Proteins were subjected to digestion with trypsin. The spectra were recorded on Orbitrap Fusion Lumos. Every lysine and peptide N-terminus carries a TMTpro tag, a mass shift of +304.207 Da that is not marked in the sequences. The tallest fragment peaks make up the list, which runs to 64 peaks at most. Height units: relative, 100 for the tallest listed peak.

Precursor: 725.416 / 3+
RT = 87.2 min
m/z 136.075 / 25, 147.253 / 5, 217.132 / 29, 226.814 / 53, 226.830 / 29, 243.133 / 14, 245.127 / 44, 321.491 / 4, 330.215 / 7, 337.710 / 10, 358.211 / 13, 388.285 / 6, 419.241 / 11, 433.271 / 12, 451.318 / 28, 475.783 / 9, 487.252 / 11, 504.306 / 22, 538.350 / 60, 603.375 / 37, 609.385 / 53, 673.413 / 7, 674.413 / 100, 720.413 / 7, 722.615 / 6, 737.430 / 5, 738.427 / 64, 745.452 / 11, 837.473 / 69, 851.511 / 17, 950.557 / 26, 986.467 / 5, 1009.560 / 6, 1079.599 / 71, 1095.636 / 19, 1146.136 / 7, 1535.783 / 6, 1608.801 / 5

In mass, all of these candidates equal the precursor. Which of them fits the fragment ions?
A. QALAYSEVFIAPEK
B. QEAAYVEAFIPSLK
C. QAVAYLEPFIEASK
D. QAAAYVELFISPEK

C, which is QAVAYLEPFIEASK.

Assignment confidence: 99%
Identified fragments:
y1 +K	451.318
y2 +S	538.350
y3 +A	609.385
y4 +E	738.427
y5 +I	851.511
y7 +PF	1095.636
b1 +Q	433.271
b2 +A	504.306
b3 +V	603.375
b4 +A	674.413
b5 +Y	837.473
b6 +L	950.557
b7 +E	1079.599
y4-H2O	720.413
PF-CO internal	217.132
LE internal	243.133
PF internal	245.127
PFI internal	358.211
LEPF internal	487.252
Y immonium	136.075